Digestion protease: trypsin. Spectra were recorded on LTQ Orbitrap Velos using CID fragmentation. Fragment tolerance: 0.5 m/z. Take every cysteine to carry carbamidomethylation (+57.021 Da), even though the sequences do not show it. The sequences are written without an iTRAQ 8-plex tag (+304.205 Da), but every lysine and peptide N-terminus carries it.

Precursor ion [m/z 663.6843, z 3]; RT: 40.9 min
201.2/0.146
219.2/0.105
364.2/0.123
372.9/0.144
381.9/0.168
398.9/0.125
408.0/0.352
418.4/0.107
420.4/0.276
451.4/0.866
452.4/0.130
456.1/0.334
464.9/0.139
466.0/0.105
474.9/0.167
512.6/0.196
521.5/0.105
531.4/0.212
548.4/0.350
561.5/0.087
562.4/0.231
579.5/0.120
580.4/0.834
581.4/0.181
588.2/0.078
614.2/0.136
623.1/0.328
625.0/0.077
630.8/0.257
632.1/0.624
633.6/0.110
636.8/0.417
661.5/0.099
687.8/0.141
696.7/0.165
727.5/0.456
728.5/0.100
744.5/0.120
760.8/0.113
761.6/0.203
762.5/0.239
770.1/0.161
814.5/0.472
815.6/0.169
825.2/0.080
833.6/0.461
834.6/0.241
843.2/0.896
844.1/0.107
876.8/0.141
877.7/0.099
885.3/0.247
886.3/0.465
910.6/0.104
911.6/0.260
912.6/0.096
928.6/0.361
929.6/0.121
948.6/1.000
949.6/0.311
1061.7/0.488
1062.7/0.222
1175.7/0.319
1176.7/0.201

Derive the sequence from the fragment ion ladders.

The precursor m/z of 663.6843 at charge 3+ translates to a neutral mass of 1988.031 Da.

y-ion series, C-terminus onward, starting at 19.018 (water plus a proton):
y1 451.4: +432.4 = K(+304.21)
y2 580.4: +129.0 = E
y3 727.5: +147.1 = tentatively F, or M(+15.99)
y4 814.5: +87.0 = S
y5 928.6: +114.1 = N
Delta mass, final y ion to intact peptide (MH+): 1060.4 = residues left unassigned

b ladder, read from the N-terminal end, beginning with a proton (1.007):
b1 420.4: +419.4 = D with the terminal +304.21
b2 548.4: +128.0 = Q
b3 661.5: +113.1 = L/I
b4 762.5: +101.0 = T
b5 833.6: +71.1 = A
b6 948.6: +115.0 = D
b7 1061.7: +113.1 = L/I
b8 1175.7: +114.0 = N

So far the sequence reads DQLTADLNS[gap 147.1]EK, with masses in place of the unread parts. Mass does not tell L from I, so L stands for either.

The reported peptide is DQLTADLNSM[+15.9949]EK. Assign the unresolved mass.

M[+15.9949] accounts for the 147.1 gap (calc. 147.035).
Peptide mass: 1988.035 Da (calculated).

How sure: 0.99
Assigned peaks:
408.0  y4²⁺
420.4  b1
451.4  y1
452.4  y1+i
464.9  y5²⁺
474.9  b6²⁺
521.5  y6²⁺
531.4  b7²⁺ or b2-NH3
548.4  b2
562.4  y2-H2O
580.4  y2
581.4  y2+i
588.2  b8²⁺
623.1  b9-H2O²⁺
632.1  b9²⁺
633.6  a3
661.5  b3
727.5  y3
728.5  y3+i
744.5  b4-H2O
762.5  b4
770.1  b11²⁺
814.5  y4
833.6  b5
834.6  b5+i
910.6  y5-H2O
911.6  y5-NH3
912.6  y5-NH3+i
928.6  y5
929.6  y5+i
948.6  b6
949.6  b6+i
1061.7  b7
1062.7  b7+i
1175.7  b8
1176.7  b8+i